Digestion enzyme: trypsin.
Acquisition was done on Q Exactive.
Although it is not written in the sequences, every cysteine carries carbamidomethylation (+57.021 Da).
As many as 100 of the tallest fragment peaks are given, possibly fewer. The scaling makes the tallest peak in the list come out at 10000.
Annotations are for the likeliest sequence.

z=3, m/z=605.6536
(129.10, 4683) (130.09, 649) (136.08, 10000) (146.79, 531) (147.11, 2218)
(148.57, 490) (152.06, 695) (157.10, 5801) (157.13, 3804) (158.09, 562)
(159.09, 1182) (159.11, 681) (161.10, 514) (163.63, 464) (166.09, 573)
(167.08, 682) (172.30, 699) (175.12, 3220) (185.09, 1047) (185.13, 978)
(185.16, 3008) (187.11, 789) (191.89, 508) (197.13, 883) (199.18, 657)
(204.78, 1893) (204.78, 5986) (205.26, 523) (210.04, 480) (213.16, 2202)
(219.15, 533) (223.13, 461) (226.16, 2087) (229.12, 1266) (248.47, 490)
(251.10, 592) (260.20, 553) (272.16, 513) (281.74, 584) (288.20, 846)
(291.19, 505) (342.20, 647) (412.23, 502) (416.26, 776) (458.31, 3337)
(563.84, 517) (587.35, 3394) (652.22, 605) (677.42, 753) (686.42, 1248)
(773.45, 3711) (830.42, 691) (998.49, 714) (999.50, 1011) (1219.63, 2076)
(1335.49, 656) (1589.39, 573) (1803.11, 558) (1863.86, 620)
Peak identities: 175.12 -> y(1)+, 288.20 -> y(2)+, 458.31 -> y(4)+, 587.35 -> y(5)+, 686.42 -> y(6)+, 773.45 -> y(7)+, 1219.63 -> y(11)+, 185.09 -> b(2)+, 158.09 -> y(1)-NH3+, 167.08 -> b(2)-H2O+, 157.10 -> a(2)+, 159.11 -> SV-CO internal, 187.11 -> SV internal, 226.16 -> PK internal, 229.12 -> VE internal, 251.10 -> YS internal, 412.23 -> PKW internal, 136.08 -> immonium Y, 159.09 -> immonium W
Best hit: SPPKWPDAYSVEGILR
Confidence: high, 99%
Modifications: none | Molecular formula: C84H127N21O24 | Observed mass: 1813.939 Da